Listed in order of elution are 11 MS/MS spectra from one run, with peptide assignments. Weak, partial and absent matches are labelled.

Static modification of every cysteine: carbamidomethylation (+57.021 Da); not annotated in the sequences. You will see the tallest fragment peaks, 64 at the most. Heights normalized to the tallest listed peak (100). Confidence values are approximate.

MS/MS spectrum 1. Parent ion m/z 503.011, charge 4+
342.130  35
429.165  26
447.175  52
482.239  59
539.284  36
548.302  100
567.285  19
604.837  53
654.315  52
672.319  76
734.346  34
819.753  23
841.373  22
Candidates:
1. GDHKEKISVTLEPKPDES (prob. 0.60)
Annotated peaks: 342.130 int(PDE), 429.165 y4-H2O, 447.175 y4, 539.284 b10-H2O(2+), 548.302 b10(2+), 604.837 b11(2+), 654.315 y6-H2O, 672.319 y6

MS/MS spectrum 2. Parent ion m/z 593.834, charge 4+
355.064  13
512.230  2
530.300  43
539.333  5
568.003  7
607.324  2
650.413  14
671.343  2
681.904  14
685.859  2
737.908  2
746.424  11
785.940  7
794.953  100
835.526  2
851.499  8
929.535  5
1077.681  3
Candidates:
1. EGQSIGVIPEGIDKNGKPHKLR (prob. 0.90)
Calculated mass: 2371.2972 Da
Annotated peaks: 530.300 y14(3+), 539.333 y9(2+), 568.003 y15(3+), 607.324 b18(3+), 650.413 y5, 671.343 b7, 681.904 y12(2+), 737.908 y13-NH3(2+), 746.424 y13(2+), 785.940 y14-H2O(2+), 794.953 y14(2+), 835.526 y7, 851.499 y15(2+), 929.535 y17(2+), 1077.681 y9

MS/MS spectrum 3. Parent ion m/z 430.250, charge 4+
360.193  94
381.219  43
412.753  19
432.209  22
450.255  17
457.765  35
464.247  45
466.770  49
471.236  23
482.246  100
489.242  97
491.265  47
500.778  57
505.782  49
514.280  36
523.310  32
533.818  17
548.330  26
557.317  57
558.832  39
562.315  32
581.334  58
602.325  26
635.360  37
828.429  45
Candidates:
1. KAVAHQPISIAIEAGGR (prob. 0.90)
Calculated mass: 1716.9635 Da
Annotated peaks: 360.193 y4, 450.255 y13(3+), 457.765 b9-H2O(2+), 466.770 b9(2+), 471.236 y5-H2O, 489.242 y5, 523.310 b10(2+), 558.832 b11(2+), 602.325 y6, 635.360 b6

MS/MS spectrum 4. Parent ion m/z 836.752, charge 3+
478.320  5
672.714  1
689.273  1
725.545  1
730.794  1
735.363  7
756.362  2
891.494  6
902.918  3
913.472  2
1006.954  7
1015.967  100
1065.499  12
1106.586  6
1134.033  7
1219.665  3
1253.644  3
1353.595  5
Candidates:
1. KIHVPEGYDYELYNRNDINR (prob. 0.90)
Calculated mass: 2507.2193 Da
Annotated peaks: 478.320 b4, 735.363 y11(2+), 756.362 y18(3+), 902.918 y14(2+), 1006.954 y16-H2O(2+), 1015.967 y16(2+), 1065.499 y17(2+), 1134.033 y18(2+)

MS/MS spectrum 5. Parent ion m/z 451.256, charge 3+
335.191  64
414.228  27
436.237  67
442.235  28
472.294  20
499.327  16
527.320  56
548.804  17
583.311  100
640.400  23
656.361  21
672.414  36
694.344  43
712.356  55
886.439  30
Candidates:
1. IKDLGLEFTSTK (prob. 0.90)
Calculated mass: 1350.7395 Da
Annotated peaks: 335.191 y3, 436.237 y4, 499.327 a5, 527.320 b5, 583.311 y5, 640.400 b6, 694.344 y6-H2O, 712.356 y6

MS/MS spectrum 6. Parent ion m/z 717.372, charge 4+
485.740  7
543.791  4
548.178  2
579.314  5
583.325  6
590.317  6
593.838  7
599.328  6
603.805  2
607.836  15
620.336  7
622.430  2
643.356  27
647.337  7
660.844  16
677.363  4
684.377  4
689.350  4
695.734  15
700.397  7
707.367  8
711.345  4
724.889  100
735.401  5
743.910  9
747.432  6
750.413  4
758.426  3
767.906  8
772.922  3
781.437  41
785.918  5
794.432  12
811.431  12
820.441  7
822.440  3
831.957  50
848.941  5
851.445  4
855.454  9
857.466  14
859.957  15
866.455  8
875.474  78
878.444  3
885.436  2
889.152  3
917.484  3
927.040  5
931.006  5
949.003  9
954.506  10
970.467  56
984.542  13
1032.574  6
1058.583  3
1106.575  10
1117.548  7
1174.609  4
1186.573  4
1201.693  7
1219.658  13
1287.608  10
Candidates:
1. VPIICTGNDFSTLYAPLIRDGRMEK (prob. 0.90)
Calculated mass: 2865.4517 Da
Annotated peaks: 583.325 b5, 599.328 y10-NH3(2+), 607.836 y10(2+), 643.356 y11(2+), 684.377 b6, 724.889 y12(2+), 772.922 y13-NH3(2+), 781.437 y13(2+), 831.957 y14(2+), 855.454 b8, 866.455 y15-H2O(2+), 875.474 y15(2+), 949.003 y16(2+), 970.467 b9, 1117.548 b10, 1186.573 b11-H2O, 1287.608 b12-H2O

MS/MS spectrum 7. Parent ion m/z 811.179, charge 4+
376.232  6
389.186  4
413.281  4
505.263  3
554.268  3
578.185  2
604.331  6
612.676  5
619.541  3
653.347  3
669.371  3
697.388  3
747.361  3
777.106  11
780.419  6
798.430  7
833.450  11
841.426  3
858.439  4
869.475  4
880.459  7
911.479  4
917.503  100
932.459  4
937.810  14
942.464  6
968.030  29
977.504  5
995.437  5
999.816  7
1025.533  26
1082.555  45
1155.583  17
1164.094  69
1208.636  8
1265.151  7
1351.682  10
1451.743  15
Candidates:
1. VTIVQSSTVYNDTPATIDKAEKYIVEAASK (prob. 0.90)
Calculated mass: 3240.6766 Da
Annotated peaks: 413.281 b4, 505.263 y5, 604.331 y6, 697.388 b7-H2O, 798.430 b8-H2O, 833.450 y15(2+), 917.503 y17(2+), 968.030 y18(2+), 1025.533 y19(2+), 1082.555 y20(2+), 1155.583 y21-NH3(2+), 1164.094 y21(2+), 1208.636 y11

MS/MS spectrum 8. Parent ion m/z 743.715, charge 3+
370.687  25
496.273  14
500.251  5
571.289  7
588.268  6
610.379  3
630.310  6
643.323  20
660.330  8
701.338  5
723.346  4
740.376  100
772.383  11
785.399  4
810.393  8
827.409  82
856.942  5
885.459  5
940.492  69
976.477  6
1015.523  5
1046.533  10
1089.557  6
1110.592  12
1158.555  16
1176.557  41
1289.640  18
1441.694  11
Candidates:
1. EAFGLAAKDESGILSPFSFSR (prob. 0.90)
Calculated mass: 2228.1113 Da
Annotated peaks: 370.687 y6(2+), 500.251 b5-H2O, 571.289 b6-H2O, 643.323 y5, 660.330 b7, 723.346 y6-NH3, 740.376 y6, 785.399 y14(2+), 810.393 y7-NH3, 827.409 y7, 885.459 b9-H2O, 940.492 y8, 1110.592 y10, 1158.555 b12-H2O, 1176.557 b12, 1289.640 b13, 1441.694 y13

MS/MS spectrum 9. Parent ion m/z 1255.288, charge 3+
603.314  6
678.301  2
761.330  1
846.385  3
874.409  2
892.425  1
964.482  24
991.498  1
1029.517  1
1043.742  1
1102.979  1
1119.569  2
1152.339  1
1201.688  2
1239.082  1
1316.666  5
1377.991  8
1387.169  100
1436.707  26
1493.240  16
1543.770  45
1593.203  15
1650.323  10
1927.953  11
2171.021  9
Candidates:
1. FMDANVTLVPSITSSSADPSGRVDTWPTLDGELER (prob. 0.90)
Calculated mass: 3762.8047 Da
Annotated peaks: 603.314 y5, 678.301 b6, 761.330 b7-H2O, 874.409 b8-H2O, 892.425 b8, 964.482 y17(2+), 991.498 b9, 1029.517 y9, 1316.666 y11, 1387.169 y26(2+), 1436.707 y27(2+), 1493.240 y28(2+), 1543.770 y29(2+), 1650.323 y31(2+), 1927.953 y17

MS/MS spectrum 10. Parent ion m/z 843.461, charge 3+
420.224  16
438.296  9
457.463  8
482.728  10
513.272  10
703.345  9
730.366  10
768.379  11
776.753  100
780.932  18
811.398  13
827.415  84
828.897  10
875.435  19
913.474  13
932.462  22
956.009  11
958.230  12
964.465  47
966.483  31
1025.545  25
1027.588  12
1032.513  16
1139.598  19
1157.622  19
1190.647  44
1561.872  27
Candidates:
1. LSPGLNDTGISGIILLHPYFWSK (prob. 0.90)
Calculated mass: 2527.3475 Da
Annotated peaks: 420.224 y3, 482.728 y7(2+), 730.366 y5, 776.753 y21(3+), 780.932 y13(2+), 827.415 y6, 964.465 y7, 1139.598 b21-NH3(2+), 1190.647 y9

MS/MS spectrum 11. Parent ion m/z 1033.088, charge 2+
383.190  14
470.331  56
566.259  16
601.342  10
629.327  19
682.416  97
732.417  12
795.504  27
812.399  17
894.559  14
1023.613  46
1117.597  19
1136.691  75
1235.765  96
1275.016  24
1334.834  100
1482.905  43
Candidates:
1. GGSPGDLFVVIEVIPDPILK (prob. 0.90)
Calculated mass: 2064.1507 Da
Annotated peaks: 470.331 y4, 566.259 b7-H2O, 629.327 int(PGDLFV), 682.416 y6, 795.504 y7, 812.399 b9-H2O, 894.559 y8, 1023.613 y9, 1136.691 y10, 1235.765 y11, 1334.834 y12

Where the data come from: Sample origin: Arabidopsis thaliana. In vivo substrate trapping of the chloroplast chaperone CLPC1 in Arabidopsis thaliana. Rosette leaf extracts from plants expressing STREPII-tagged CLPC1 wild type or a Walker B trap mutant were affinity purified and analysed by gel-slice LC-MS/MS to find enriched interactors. Sample details: material: rosette leaf, StrepTactin affinity eluate. Protease: trypsin. Acquisition was done on Q Exactive.